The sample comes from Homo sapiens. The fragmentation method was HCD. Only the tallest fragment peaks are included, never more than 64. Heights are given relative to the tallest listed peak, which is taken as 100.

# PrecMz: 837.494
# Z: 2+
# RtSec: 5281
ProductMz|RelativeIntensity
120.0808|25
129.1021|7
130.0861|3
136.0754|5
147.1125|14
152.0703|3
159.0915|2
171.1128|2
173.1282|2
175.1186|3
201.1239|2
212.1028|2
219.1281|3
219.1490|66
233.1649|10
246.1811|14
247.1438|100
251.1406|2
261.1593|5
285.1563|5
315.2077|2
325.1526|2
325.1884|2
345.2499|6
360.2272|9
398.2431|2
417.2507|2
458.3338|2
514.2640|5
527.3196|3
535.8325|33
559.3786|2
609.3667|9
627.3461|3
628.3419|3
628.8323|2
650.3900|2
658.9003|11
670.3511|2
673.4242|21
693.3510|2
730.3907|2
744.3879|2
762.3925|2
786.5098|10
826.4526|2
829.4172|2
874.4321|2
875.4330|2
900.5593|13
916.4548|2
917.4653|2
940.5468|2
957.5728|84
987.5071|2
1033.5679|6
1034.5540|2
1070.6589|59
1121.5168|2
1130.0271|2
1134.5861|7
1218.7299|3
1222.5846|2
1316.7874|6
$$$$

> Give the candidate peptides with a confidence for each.
- NSRVFIGNLNTLVVK, 90%

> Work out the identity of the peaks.
147.1125: y1, 246.1811: y2, 345.2499: y3, 458.3338: y4, 559.3786: y5, 673.4242: y6, 786.5098: y7, 900.5593: y8, 957.5728: y9, 1070.6589: y10, 535.8325: y10++, 609.3667: y11++, 1316.7874: y12, 658.9003: y12++, 129.1021: y1-H2O, 130.0861: y1-NH3, 940.5468: y9-NH3, 527.3196: y10-NH3++, 650.3900: y12-NH3++, 171.1128: internal IG, 219.1490: internal VF-CO, 233.1649: internal FI-CO, 247.1438: internal VF, 261.1593: internal FI, 285.1563: internal IGN, 360.2272: internal VFI, 398.2431: internal IGNL, 417.2507: internal VFIG, 120.0808: imm. F